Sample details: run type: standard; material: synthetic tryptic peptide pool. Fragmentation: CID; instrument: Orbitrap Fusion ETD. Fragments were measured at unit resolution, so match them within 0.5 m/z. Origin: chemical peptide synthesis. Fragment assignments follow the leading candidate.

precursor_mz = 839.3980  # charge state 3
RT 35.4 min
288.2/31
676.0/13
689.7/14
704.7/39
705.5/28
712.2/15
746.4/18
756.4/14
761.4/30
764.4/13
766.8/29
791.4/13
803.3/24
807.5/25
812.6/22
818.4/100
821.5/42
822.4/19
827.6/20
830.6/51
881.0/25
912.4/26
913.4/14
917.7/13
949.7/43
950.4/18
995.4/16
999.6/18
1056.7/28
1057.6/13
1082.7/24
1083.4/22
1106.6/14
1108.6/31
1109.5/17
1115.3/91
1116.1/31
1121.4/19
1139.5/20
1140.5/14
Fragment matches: [(288.2, "y2 +IR"), (995.4, "y8"), (803.3, "y14²⁺"), (881.0, "y15²⁺ +R"), (949.7, "y16²⁺ +H"), (1056.7, "y18²⁺ +DV"), (766.8, "y19³⁺ +W"), (756.4, "b6"), (912.4, "b7 +R"), (1108.6, "b9 +PV"), (712.2, "b12²⁺ +PGC(cam)"), (761.4, "b13²⁺ +V"), (818.4, "b14²⁺ +N"), (1115.3, "b19²⁺"), (704.7, "y12²⁺ or y18³⁺"), (913.4, "b7+i"), (1109.5, "b9+i")]
Peptide: AFWDVHRPVPGC(cam)VNTTEM(ox)DIR
Conf.: confident, 99%
Mods: carbamidomethylation on C12 and oxidation on M18
Calculated monoisotopic mass: 2515.1736 Da
Precursor mass error: -0.6 ppm
Share of listed intensity explained: 54%
Precursor neutral mass: 2515.172 Da